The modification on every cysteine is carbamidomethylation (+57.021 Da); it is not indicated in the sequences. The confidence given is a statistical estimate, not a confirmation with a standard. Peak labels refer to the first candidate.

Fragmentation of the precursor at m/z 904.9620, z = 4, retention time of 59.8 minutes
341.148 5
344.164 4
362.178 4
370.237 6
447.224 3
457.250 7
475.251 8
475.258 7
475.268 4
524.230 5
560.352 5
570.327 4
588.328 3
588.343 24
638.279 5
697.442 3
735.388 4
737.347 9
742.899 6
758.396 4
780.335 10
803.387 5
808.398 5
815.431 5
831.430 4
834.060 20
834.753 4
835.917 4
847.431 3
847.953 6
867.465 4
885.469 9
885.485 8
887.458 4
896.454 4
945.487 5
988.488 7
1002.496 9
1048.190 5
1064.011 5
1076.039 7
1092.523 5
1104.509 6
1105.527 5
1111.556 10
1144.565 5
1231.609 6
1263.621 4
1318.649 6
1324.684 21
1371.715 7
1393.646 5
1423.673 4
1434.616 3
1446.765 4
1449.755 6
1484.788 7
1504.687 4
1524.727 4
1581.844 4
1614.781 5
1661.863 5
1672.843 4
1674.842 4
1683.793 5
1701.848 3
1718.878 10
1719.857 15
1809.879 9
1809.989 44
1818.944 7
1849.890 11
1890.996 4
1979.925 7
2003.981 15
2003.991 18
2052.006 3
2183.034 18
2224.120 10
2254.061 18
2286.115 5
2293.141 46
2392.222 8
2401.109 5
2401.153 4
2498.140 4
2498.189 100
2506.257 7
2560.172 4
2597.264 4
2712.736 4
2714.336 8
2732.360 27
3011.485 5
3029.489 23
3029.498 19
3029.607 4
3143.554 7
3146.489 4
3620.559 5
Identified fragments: {"y6": 697.442, "y12": 1446.765, "y16": 1818.944, "y17²⁺ +A": 945.487, "y18 +N": 2003.991, "y18²⁺": 1002.496, "y19²⁺ +F": 1076.039, "y21 +AA": 2293.141, "y22 +V": 2392.222, "y23 +N": 2506.257, "y25 +PE": 2732.360, "y28 +PEA": 3029.489, "y29³⁺ +I": 1048.190, "b3 +M[Oxidation]IT": 362.178, "b4 +I": 475.258, "b5 +I": 588.343, "b8 +PEA": 885.469, "b10 +PE": 1111.556, "b12 +NV": 1324.684, "y25-H2O": 2714.336, "y28-H2O": 3011.485, "b3-H2O": 344.164, "b4-H2O": 457.250, "b5-H2O": 570.327, "b8-H2O": 867.465, "b14-NH3": 1449.755, "b30-H2O²⁺": 1614.781, "a5": 560.352, "internal PEN": 341.148, "internal PEAPEN": 638.279}
Best hit: M[Oxidation]ITIIPEAPENVAAFNATGDVTKEDFENLVVPR
Posterior probability: 0.90
Other contenders: none found
Mods: oxidation on M1
Molecular formula: C160H254N40O53S
Theoretical neutral mass: 3615.8131 Da
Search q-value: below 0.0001
Measured neutral mass: 3615.819 Da
Order taken from the database: M1-T3, P6-A8, P9-E10, T18-V21, T22-E27, N28-R33
Probable co-eluting peptide: IVPFAGFEMPVQYSGVTEEHFAVR (3+, m/z 904.12): y6 758.396, y8 988.488, y11 1231.609, y16 1849.890, y19 2183.034, y20 2254.061, y22 2498.189, y23 2597.264

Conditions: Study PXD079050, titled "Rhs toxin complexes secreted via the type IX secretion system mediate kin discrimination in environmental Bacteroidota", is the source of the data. Sample from Chryseobacterium nematophagum. Experimental condition: material: culture supernatant (secreted proteins); time: overnight culture; extract: TCA precipitation. The proteins underwent trypsin digestion. Measured on timsTOF HT.